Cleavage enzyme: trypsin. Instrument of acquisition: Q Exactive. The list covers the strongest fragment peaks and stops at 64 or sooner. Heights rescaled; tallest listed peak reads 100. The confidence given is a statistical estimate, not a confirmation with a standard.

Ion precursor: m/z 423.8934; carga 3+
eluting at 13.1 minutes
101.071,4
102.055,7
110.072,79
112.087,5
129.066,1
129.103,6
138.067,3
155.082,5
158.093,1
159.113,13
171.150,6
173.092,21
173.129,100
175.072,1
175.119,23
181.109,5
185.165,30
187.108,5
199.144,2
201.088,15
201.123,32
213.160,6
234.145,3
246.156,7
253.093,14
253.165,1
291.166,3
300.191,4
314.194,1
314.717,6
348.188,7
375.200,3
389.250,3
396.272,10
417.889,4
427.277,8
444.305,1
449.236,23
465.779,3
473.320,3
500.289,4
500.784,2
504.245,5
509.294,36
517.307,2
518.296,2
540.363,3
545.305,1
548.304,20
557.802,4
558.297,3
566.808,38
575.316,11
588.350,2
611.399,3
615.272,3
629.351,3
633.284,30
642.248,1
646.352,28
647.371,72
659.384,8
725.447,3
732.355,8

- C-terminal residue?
  Arginine (R).

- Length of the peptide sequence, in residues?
  The peptide has 11 residues.

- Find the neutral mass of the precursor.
  1268.658 Da, from (m/z − 1.00728) × 3.

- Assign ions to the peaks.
  175.119 is y1+ +R, 444.305 is y3+ +IR, 314.717 is y5++ +AL, 465.779 is y8++ +STN, 509.294 is y9++ +S, 566.808 is y10++ +D, 253.093 is b2+ +HD, 642.248 is b6+, 158.093 is y1-NH3+, 314.194 is y2-NH3+, 427.277 is y3-NH3+, 540.363 is y4-NH3+, 611.399 is y5-NH3+, 725.447 is y6-NH3+, 500.289 is y9-H2O++, 500.784 is y9-NH3++, 557.802 is y10-H2O++, 558.297 is y10-NH3++, 417.889 is p-H2O+++, 110.072 is H immonium, 112.087 is R-NH3 immonium

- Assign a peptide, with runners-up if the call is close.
  HDSSTNALIRR
ID confidence: very high, 99%